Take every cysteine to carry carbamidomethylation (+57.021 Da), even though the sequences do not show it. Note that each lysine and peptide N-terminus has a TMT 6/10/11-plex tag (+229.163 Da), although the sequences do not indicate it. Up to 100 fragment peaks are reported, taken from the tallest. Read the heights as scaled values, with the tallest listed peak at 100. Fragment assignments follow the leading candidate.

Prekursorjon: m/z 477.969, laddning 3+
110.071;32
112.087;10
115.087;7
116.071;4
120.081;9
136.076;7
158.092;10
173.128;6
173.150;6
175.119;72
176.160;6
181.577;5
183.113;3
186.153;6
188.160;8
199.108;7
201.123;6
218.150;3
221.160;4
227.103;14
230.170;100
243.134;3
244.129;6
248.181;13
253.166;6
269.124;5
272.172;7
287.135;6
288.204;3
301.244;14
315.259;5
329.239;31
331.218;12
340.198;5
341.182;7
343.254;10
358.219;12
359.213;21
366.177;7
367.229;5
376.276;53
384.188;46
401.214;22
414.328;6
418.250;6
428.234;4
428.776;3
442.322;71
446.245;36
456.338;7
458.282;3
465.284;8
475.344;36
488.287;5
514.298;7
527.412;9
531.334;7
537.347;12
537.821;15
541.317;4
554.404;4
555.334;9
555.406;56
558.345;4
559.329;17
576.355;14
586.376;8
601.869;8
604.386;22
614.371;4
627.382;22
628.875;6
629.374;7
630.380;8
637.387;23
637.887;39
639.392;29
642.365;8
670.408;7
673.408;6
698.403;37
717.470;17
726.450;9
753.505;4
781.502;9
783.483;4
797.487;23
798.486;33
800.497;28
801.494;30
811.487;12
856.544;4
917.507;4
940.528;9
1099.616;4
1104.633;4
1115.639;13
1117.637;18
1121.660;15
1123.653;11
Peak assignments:
376.276	y(1)
475.344	y(2)
604.386	y(3)
717.470	y(4)
537.347	y(7) 2+
359.213	b(1)
446.245	b(2)
559.329	b(3)
358.219	b(4) 2+
586.376	y(3)-H2O
856.544	y(5)-NH3
428.776	y(5)-NH3 2+
428.234	b(2)-H2O
541.317	b(3)-H2O
698.403	b(4)-NH3
811.487	b(5)-NH3
940.528	b(6)-NH3
331.218	a(1)
418.250	a(2)
531.334	a(3)
112.087	imm. R-NH3
230.170	tag ion
Match: ESLRLEVK (secure, 99%)
Modified residues: only the fixed ones | Chemical formula: C58[13C]8H116N14[15N]2O18 | Calculated mass: 1430.8863 Da | Cleavages seen: 7 of 7

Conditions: The sample was prepared from Mus musculus. Hippocampus lysis, trypsin digestion, TMT 10-plex labelling, pooling, C18 cleanup, sequential TiO2/Fe-NTA phosphoenrichment (flow-through for total proteome), high-pH reversed-phase fractionation; DDA on Orbitrap Eclipse with HCD MS2 or SPS MS3. Sample details: strain: C57BL/6J background; material: hippocampus; time: postnatal day 20; extract: total proteome (phospho-enrichment flow-through), high-pH reversed-phase fraction; tmt mix: 5 control and 5 Ndr1/2 double knockout hippocampi; fraction: high-pH fraction 4. The enzyme used for digestion was trypsin. Instrument: Orbitrap Eclipse (fragmentation by HCD).